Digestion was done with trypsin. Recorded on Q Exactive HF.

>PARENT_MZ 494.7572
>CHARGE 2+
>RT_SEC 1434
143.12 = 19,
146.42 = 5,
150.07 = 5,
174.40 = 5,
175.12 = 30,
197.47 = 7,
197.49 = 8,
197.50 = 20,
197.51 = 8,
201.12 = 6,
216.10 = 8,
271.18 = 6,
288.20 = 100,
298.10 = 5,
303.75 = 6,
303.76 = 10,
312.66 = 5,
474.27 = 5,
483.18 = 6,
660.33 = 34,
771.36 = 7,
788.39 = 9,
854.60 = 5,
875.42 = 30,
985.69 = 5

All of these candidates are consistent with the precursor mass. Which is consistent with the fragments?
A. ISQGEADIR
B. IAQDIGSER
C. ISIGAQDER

Option A: ISQGEADIR. Totals of matched b and y ions: 7 for A, 2 for B and 4 for C.

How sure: 0.99
What each peak is: y2 (288.20) | y6 (660.33) | y1 (175.12) | y8 (875.42) | y7 (788.39) | int(SQ) (216.10) | y7-NH3 (771.36) | b2 (201.12) | y2-NH3 (271.18) | y4 (474.27)